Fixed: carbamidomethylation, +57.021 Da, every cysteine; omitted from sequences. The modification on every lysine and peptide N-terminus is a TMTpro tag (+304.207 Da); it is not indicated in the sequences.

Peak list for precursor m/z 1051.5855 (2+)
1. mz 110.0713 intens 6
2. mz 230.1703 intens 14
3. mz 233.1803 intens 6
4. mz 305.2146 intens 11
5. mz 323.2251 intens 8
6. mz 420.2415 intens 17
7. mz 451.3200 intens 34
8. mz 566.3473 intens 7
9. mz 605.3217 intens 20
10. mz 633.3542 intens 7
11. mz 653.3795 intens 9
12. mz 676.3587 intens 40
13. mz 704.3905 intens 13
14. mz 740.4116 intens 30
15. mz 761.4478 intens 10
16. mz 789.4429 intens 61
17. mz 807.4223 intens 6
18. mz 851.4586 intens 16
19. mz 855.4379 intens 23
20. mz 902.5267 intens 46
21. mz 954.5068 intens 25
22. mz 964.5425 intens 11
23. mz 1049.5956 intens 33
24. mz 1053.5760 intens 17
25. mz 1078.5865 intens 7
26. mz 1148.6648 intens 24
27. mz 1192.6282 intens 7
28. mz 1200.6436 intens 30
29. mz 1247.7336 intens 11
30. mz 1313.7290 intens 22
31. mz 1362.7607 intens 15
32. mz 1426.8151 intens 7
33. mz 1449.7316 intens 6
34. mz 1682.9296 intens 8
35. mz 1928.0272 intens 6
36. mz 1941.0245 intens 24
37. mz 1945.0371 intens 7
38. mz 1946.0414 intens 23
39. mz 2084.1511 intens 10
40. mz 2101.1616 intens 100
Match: DGQAIIFVVDSSDK
P(correct): 99%
Modified residues: only the fixed ones
Molecular formula: C81[13C]14H154N18[15N]4O30
Precursor mass error: +0.6 ppm
Intensity explained: 64%
From protein: ADP-ribosylation factor-like protein 6 (Arl6, A0ABK0LT77)
Position in protein: 115-128
Taxon: Rattus norvegicus
Neutral mass: 2101.156 Da
Fragment ions:
b5	789.4429
b6	902.5267
b4	676.3587
y1	451.3200
b7	1049.5956
y4	740.4116
y8	1200.6436
y6	954.5068
b8	1148.6648
y5	855.4379
y9	1313.7290
b3	605.3217
b1	420.2415
y7	1053.5760
b10	1362.7607
tag ion	305.2146
b9	1247.7336
a5	761.4478
y3	653.3795
y13	1682.9296
y2	566.3473
y10	1426.8151

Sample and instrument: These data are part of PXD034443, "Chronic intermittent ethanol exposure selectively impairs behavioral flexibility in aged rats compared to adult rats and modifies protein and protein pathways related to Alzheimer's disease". In terms of species, the sample is from Rattus norvegicus. Experimental condition: material: hippocampus; time: young adult (8 weeks old at start); tmt mix: ethanol gavage and water gavage rats; fraction: 1. enzyme=trypsin. Instrument: Q Exactive HF.